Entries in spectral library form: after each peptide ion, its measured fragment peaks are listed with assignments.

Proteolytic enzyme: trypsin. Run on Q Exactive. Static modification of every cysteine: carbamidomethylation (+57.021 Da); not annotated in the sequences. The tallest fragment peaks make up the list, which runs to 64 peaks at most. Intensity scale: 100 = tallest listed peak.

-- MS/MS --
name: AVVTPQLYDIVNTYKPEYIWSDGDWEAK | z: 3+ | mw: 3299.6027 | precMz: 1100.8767
Peak m/z|intensity|Annotation
226.119|97|int PQ
227.103|15|int PE
227.139|13|
252.171|7|b(3)-H2O
270.181|100|b(3)
272.161|14|
292.166|15|int YK
297.157|5|int VNT-H2O
300.192|5|int VVT
315.166|4|int VNT
316.129|5|int WE
326.207|7|
328.186|11|int DIV
329.182|6|y(3)-H2O
339.203|59|int PQL
347.192|5|y(3)
353.218|12|b(4)-H2O
371.229|61|b(4)
390.166|15|int PEY
392.182|6|int LYD
440.251|6|int TPQL
474.271|11|
502.266|20|int PQLY
505.265|6|int LYDI
533.272|56|y(4)
571.289|6|
599.282|14|
617.293|53|int PQLYD
631.348|4|
702.382|5|
705.321|50|y(6)
712.366|4|
718.340|5|
730.375|17|int PQLYDI
732.419|6|
820.347|18|y(7)
829.445|16|
831.424|6|
895.459|5|
907.379|44|y(8)
930.496|5|
943.488|7|
1009.499|4|
1019.481|4|
1044.534|11|
1063.439|7|
1075.447|5|y(9)-H2O
1093.459|52|y(9)
1190.577|5|
1206.545|21|y(10)
1297.605|4|
1335.694|6|
1369.605|15|y(11)
1465.691|4|y(24)++
1466.197|12|y(24)++ 13C
1561.788|5|
1595.701|97|y(13)
1723.796|16|y(14)
1724.793|20|y(14) 13C
1886.858|11|y(15)
1987.913|5|y(16)
2101.942|16|y(17)
2201.023|5|y(18)
2227.080|5|
Estimated probability: 0.99

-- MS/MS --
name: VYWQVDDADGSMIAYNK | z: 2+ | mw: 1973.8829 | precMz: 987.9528
Peak m/z|intensity|Annotation
136.076|32|immonium Y
146.093|14|
147.113|8|y(1)
157.098|8|
159.092|100|immonium W
167.082|6|
170.060|15|
175.119|6|
185.092|7|
187.087|6|
191.082|5|
200.139|2|int QV-CO
204.113|18|
211.119|6|
226.119|7|
228.135|2|int QV
235.144|26|a(2)
239.114|20|
240.098|11|
243.146|2|y(2)-H2O
244.129|5|y(2)-NH3
257.124|15|
261.156|28|y(2)
263.139|20|b(2)
298.119|30|
315.145|48|int WQ
322.155|4|int YW-CO
350.150|9|int YW
354.177|2|
395.205|4|
404.197|5|
414.214|6|int WQV
423.199|7|
424.183|2|
424.219|23|y(3)
441.161|2|
449.219|7|b(3)
466.245|5|
478.209|8|int YWQ
478.228|2|y(4)-NH3
495.257|34|y(4)
577.278|8|b(4)
608.342|8|y(5)
665.336|2|
676.345|2|b(5)
684.302|4|
739.382|2|y(6)
767.860|9|
851.416|13|
883.435|12|y(8)
966.442|2|
998.461|10|y(9)
1067.491|7|
1069.498|9|y(10)
1180.573|2|
1184.529|8|y(11)
1299.553|21|y(12)
1398.625|15|y(13)
1437.660|8|
1509.654|6|y(14)-NH3
1526.679|2|y(14)
1534.710|12|
1718.798|14|
1719.800|18|
Estimated probability: 0.99

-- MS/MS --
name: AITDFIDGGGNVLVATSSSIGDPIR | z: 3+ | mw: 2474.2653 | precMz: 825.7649
Peak m/z|intensity|Annotation
171.113|4|int VA
173.092|5|int AT
175.119|22|y(1)
183.149|6|
185.129|7|b(2)
187.144|21|int IT-CO
191.165|5|
201.123|5|int SI
215.139|5|int IT
217.082|5|int TD
228.134|4|
233.165|5|
237.716|4|
243.498|4|
261.170|5|
261.887|4|
269.751|4|
277.263|4|
286.088|4|
286.176|7|b(3)
289.587|5|
291.163|4|
291.173|4|
310.177|4|
336.981|4|
352.072|5|
360.165|5|
364.151|6|int TDF
383.194|5|b(4)-H2O
385.256|100|y(3)
398.166|4|
401.202|4|b(4)
435.187|5|
439.972|5|
500.210|7|
516.525|4|
548.271|9|b(5)
557.304|25|y(5)
661.356|6|b(6)
670.388|8|y(6)
681.990|5|
734.556|6|
757.420|8|y(7)
805.080|5|
810.362|5|
841.728|4|
844.455|7|y(8)
895.496|5|
931.484|6|y(9)
932.485|7|y(9) 13C
976.437|8|
1032.532|8|y(10)
1061.488|6|b(11)
1103.567|28|y(11)
1142.546|7|b(12)-H2O
1160.560|8|b(12)
1202.635|7|y(12)
1203.636|8|y(12) 13C
1424.728|5|
1438.859|5|
1823.785|5|
1860.453|5|
2300.139|7|
2471.171|5|
Estimated probability: 0.99